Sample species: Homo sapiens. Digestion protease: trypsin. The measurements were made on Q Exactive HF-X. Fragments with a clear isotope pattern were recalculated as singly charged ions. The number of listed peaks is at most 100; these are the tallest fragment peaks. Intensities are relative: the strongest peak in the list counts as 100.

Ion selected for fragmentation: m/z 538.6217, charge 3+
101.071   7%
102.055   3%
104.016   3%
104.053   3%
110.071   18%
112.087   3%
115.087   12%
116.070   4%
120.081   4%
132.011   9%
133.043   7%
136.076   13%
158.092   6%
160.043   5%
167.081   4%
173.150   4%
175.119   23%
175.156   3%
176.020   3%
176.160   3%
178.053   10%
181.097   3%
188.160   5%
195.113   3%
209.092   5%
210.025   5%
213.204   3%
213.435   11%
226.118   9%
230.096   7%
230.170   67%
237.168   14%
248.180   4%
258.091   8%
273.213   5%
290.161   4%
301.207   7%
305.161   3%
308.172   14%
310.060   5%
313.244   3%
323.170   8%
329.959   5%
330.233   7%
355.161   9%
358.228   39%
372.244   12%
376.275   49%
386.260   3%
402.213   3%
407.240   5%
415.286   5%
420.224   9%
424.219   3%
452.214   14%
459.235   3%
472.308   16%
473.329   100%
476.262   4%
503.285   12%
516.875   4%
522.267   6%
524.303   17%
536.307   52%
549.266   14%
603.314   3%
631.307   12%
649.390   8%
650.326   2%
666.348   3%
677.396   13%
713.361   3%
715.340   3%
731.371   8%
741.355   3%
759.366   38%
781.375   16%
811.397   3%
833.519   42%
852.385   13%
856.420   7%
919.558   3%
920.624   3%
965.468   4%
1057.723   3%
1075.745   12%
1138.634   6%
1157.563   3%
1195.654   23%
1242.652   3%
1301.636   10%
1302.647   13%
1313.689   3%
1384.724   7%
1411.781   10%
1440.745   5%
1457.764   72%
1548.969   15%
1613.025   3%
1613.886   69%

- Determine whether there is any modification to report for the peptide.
  Reportable modification: yes; carbamidomethylation on C11 and a TMT 6/10/11-plex tag on K12.

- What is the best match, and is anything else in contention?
  GIHVDQSDLLC[Carbamidomethyl]K[TMT6plex]
Reliability: confident, 99%

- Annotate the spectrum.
  101.071  immonium Q
110.071  immonium H
133.043  immonium C(cam)
230.170  whole tag
290.161  b3-H2O
308.172  b3
376.275  y1
407.240  b4
522.267  b5
536.307  y2
649.390  y3
650.326  b6
852.385  b8
965.468  b9

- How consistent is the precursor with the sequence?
  Against the calculated m/z of 538.6221, the error is -0.8 ppm.

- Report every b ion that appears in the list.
  b3, b4, b5, b6, b8 and b9.